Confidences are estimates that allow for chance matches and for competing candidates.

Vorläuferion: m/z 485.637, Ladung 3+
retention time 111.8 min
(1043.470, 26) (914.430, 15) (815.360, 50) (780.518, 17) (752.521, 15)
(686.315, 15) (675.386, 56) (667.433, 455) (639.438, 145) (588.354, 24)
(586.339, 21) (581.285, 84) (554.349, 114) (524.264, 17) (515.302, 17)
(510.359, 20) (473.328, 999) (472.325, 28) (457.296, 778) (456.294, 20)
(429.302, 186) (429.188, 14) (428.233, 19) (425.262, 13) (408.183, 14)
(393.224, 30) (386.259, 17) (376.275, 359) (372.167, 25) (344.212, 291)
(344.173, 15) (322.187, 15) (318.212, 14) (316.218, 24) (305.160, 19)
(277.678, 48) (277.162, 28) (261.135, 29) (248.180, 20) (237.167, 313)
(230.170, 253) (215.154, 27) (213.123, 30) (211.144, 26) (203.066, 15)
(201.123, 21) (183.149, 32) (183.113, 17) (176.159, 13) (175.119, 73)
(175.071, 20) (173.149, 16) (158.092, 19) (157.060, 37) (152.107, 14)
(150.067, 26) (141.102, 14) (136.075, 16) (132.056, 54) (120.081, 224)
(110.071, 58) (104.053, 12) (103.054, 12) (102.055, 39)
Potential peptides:
1) [+229.1629]-NIPLISDPK[+229.1629]: very high, 99%
Modified residues: a TMT 6/10/11-plex tag on the N-terminus and a TMT 6/10/11-plex tag on K9
Formula: C61[13C]8H117N13[15N]2O18
Calculated monoisotopic mass: 1453.8910 Da
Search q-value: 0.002
Protein's organism: Mus musculus
Peptide ends: one end was not made by the enzyme
Annotated peaks: 175.071 [internal SD-CO]; 183.113 [internal IS-H2O]; 183.149 [internal IP-CO]; 201.123 [internal IS]; 203.066 [internal SD]; 211.144 [internal IP]; 230.170 [intact tag]; 237.167 [y2^2]; 316.218 [a1]; 344.212 [b1]; 376.275 [y1]; 429.302 [a2]; 457.296 [b2]; 473.328 [y2]; 554.349 [b3]; 588.354 [y3]; 639.438 [a4]; 667.433 [b4]; 675.386 [y4]; 752.521 [a5]; 780.518 [b5]

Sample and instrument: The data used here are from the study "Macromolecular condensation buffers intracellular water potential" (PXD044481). The sample was obtained from Mus musculus. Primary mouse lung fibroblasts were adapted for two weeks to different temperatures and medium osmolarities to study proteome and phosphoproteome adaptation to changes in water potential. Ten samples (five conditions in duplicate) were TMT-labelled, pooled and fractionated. Lysis in urea, Lys-C/trypsin digestion, TMT10plex labelling, pooled, basic pH reverse-phase fractionation into 18 fractions, nanoLC-MS/MS on Q Exactive Plus, data-dependent acquisition. The sample was digested using trypsin. Ion dissociation was performed by HCD.